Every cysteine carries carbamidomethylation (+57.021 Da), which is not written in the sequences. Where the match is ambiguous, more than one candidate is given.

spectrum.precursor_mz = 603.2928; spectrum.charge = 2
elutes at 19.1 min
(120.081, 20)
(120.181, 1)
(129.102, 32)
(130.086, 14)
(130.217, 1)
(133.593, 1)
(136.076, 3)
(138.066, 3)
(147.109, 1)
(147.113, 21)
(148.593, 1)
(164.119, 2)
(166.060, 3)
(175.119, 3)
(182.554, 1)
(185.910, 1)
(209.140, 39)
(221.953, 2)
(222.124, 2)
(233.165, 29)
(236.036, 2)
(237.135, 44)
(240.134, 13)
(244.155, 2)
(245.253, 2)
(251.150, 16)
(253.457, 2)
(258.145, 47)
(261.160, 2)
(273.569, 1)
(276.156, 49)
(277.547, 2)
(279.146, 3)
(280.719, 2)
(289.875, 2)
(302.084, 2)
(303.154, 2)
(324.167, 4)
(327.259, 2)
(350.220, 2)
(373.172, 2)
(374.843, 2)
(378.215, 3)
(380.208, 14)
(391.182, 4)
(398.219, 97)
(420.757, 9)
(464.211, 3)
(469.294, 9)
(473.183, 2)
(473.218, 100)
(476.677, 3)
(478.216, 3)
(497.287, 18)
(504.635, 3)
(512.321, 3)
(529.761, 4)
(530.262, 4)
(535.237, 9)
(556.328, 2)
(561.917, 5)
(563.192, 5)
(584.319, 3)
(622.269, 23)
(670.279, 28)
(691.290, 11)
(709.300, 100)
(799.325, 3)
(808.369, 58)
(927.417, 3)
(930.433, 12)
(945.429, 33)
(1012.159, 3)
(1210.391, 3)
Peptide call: FLHVSSGSDEK (confidence 99%)
Mods: none
Elemental formula: C52H80N14O19
Theoretical neutral mass: 1204.5724 Da
Backbone bonds with an ion: 10 of 10
Source protein: Dolichyl-diphosphooligosaccharide--protein glycosyltransferase subunit 1 (OST1, P41543)
Protein positions: 348-358
Precursor neutral mass: 1204.571 Da
Specificity: one end was not made by the enzyme
Marked peaks:
  473.218 y9^2
  709.300 y7
  398.219 b3
  808.369 y8
  276.156 y2
  258.145 y2-H2O
  237.135 int(HV)
  209.140 int(HV-CO)
  945.429 y9
  129.102 y1-H2O
  233.165 a2
  622.269 y6
  147.113 y1
  120.081 immonium F
  497.287 b4
  251.150 int(LH)
  130.086 y1-NH3
  380.208 b3-H2O
  930.433 b9
  691.290 y7-H2O
  535.237 y5
  469.294 a4
  391.182 y3
  530.262 y10^2 13C
  529.761 y10^2
  324.167 int(HVS)
  478.216 y4
  584.319 b5
  464.211 y9-H2O^2
  927.417 y9-H2O
  350.220 int(LHV)
  556.328 a5
  373.172 y3-H2O
  261.160 b2

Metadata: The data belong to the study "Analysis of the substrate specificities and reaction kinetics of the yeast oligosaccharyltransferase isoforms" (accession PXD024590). Source species: Saccharomyces cerevisiae. Conditions of this sample: strain: BY4742 derivative; material: purified oligosaccharyltransferase complex; genotype: OST3 complex only (ost6 deletion, OST3 overexpression, OST4-1D4 tag); extract: tryptic peptides, EndoH deglycosylated. The enzyme used for digestion was trypsin. Fragmentation by HCD; spectra measured on Q Exactive.